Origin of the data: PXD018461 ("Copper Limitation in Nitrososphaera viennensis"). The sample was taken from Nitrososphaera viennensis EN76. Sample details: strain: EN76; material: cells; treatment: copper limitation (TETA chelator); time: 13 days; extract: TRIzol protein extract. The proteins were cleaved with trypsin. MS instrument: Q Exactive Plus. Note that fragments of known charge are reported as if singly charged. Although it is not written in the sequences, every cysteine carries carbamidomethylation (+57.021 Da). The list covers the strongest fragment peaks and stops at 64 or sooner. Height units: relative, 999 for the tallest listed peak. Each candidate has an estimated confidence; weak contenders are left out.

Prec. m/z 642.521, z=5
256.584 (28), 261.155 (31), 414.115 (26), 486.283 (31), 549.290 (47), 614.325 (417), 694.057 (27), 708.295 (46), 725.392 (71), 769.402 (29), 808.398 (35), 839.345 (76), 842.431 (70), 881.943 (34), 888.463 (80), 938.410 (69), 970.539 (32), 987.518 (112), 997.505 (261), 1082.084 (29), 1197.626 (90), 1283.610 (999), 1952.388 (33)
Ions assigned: 261.16 (y(2)), 486.28 (b(4)), 614.33 (y(6)), 769.40 (b(7)), 808.40 (y(14)-17^2+), 842.43 (y(8)), 970.54 (y(9)), 997.51 (b(9)), 1197.63 (b(11))
Hits:
* KSNRPADEVVTYSEQEYELKEVPAQGNK (confidence 90%)
Mods: none; Molecular formula: C138H218N38O50; Theoretical neutral mass: 3207.5684 Da; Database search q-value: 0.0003; Precursor neutral mass: 3207.569 Da; Residues whose order the peaks leave open: K1-R4, P5-D7, E8-V9, V10-T11, Y12-L19, E21-V22, P23-G26, N27-K28